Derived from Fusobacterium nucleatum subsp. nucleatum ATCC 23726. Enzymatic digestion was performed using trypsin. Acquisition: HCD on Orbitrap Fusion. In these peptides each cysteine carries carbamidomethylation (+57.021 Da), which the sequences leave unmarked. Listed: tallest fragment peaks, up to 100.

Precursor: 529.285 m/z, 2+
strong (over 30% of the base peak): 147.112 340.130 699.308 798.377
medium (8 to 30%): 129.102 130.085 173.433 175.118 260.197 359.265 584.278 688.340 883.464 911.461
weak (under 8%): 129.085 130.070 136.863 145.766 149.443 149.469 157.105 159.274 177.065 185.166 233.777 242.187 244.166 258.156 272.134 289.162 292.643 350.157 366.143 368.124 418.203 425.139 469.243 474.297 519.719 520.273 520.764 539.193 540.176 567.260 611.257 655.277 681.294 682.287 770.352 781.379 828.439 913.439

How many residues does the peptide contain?
Length: 9 residues.

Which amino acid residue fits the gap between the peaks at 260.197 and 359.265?
That is a gap of 99.068, so it matches valine (V) (residue mass 99.068).

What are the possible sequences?
  RTPNDDVLK (confidence 99%)

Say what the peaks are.
y1 = 147.11, y2 = 260.20, y3 = 359.27, y4 = 474.30, b2 = 258.16, b5 = 584.28, b5 2+ = 292.64, b6 = 699.31, b6 2+ = 350.16, b7 = 798.38, b8 = 911.46, y1-H2O = 129.10, y1-NH3 = 130.09, y2-H2O = 242.19, y8-H2O = 883.46, b5-NH3 = 567.26, b6-H2O = 681.29, b6-NH3 = 682.29, parent-H2O 2+ = 520.27, parent-NH3 2+ = 520.76

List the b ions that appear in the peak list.
b2, b5, b6, b7 and b8.

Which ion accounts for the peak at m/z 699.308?
Assignment for m/z 699.308: b6, i.e. the first 6 residues (RTPNDD), charge 1+.